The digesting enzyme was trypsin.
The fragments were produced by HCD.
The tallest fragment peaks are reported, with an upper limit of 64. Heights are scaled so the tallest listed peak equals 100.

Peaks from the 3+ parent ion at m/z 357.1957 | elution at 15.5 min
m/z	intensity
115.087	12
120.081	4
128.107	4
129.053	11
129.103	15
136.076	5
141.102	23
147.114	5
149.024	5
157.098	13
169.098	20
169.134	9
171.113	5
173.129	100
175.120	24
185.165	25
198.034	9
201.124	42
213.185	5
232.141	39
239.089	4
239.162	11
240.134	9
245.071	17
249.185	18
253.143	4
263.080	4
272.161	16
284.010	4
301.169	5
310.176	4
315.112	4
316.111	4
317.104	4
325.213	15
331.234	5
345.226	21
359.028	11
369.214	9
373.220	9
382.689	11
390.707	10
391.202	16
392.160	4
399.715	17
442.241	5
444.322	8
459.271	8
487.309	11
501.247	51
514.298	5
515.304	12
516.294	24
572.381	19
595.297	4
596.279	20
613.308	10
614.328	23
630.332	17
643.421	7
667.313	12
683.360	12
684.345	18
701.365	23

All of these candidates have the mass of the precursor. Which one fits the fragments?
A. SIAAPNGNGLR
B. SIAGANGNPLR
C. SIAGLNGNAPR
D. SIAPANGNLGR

Answer D: SIAPANGNLGR.

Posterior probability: 99%
Peak identities: 141.10 internal-AP-CO | 169.10 internal-AP | 171.11 internal-LG | 173.13 a2 | 175.12 y1 | 201.12 b2 | 232.14 y2 | 240.13 internal-APA | 272.16 b3 | 345.23 y3 | 369.21 b4 | 391.20 y8-NH3++ | 399.72 y8++ | 442.24 y4-NH3 | 459.27 y4 | 516.29 y5 | 613.31 y6-NH3 | 630.33 y6 | 684.35 y7-NH3 | 701.37 y7